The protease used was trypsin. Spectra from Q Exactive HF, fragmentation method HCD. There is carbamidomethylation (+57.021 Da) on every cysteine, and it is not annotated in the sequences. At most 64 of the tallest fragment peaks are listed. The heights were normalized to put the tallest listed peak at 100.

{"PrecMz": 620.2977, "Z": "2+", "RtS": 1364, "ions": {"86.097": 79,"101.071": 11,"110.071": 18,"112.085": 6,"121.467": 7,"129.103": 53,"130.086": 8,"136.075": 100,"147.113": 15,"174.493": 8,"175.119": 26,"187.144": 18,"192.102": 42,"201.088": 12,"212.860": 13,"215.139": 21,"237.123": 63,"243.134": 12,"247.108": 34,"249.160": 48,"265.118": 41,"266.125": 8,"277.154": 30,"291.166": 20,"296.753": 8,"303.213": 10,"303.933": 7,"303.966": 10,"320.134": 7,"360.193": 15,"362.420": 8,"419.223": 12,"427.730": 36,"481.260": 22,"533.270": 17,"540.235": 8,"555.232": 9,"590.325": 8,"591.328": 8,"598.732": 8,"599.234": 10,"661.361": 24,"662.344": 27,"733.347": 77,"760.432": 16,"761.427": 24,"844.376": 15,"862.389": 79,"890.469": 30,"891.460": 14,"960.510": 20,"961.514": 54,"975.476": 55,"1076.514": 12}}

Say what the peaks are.
86.097 imm. L/I; 101.071 imm. Q; 129.103 y1-H2O; 130.086 y1-NH3; 136.075 imm. Y; 147.113 y1; 187.144 TI-CO internal; 201.088 EA internal; 215.139 TI internal; 237.123 a2; 243.134 IE internal; 247.108 b2-H2O; 265.118 b2; 291.166 y3; 360.193 b3-H2O; 419.223 y4; 533.270 y5; 733.347 y7; 844.376 y8-H2O; 862.389 y8; 975.476 y9; 1076.514 y10

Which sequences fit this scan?
1. YTIEAENQSGK, secure
Apparently also in the isolation window: YLAEVATGEKR [z=2] - 175.119 y1; 277.154 b2; 303.213 y2; 590.325 y5; 661.361 y6; 760.432 y7; 960.510 y9